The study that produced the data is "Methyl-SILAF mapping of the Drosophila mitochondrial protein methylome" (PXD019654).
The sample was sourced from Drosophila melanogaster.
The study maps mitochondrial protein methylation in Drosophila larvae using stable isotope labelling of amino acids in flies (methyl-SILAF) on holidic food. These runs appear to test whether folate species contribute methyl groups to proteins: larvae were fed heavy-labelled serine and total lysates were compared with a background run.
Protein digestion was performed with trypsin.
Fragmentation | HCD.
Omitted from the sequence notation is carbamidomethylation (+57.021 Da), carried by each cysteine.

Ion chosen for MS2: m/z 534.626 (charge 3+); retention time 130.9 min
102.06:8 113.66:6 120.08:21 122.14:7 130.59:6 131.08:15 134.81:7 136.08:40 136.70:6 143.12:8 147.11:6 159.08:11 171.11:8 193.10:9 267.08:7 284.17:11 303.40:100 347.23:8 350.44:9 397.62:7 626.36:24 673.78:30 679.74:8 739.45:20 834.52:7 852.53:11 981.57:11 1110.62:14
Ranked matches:
#1 TGYGIEELITQLHK (99%)
Mods: none | Chemical formula: C72H116N18O23 | Intensity explained: 46% | Backbone bonds with an ion: 8 of 13 | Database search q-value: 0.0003 | From protein: RE23670p (Dmel\CG10914, Q8SZ15) | Taxon: Drosophila melanogaster | Residues the ladder does not order: T1-G2, Y3-I5, T10-L12
Peak identities: 147.11 y1; 284.17 y2; 626.36 y5; 739.45 y6; 852.53 y7; 981.57 y8; 1110.62 y9; 159.08 b2; 834.52 y7-H2O; 131.08 a2; 143.12 int(GI-CO); 171.11 int(GI); 102.06 immonium E; 136.08 immonium Y